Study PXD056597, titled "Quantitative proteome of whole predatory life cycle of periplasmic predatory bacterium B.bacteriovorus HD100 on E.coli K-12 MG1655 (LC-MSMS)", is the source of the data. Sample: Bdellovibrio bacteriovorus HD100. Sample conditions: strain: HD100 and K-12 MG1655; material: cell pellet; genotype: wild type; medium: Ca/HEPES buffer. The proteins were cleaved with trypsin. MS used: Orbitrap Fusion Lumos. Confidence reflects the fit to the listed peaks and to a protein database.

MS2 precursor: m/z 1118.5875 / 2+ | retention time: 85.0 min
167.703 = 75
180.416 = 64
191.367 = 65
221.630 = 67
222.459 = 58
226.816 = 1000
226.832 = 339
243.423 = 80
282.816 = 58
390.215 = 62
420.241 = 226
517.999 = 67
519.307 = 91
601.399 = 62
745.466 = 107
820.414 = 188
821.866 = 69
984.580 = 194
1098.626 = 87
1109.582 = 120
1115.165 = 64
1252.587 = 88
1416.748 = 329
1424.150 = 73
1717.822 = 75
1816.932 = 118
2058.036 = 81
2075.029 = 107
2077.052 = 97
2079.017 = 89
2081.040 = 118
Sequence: [TMTpro]-DVWDGGGFNPNATLTVLR
Match confidence: fairly confident, 90%
Chemical formula: C94[13C]7H155N25[15N]2O30; Monoisotopic mass: 2235.1609 Da; Error: -0.2 ppm; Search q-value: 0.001; Protein match: Cis/trans isomerase (cti, Q6MMH8); Residues: 473-490; Precursor neutral mass: 2235.160 Da; Residues the ladder does not order: W3-D4, G5-F8, P10-T13, L14-R18
Identified fragments: 420.241 (b1); 519.307 (b2); 601.399 (y5); 820.414 (b4); 984.580 (y9); 1098.626 (y10); 1109.582 (precursor-H2O²⁺); 1252.587 (b9); 1416.748 (y14); 1816.932 (y17)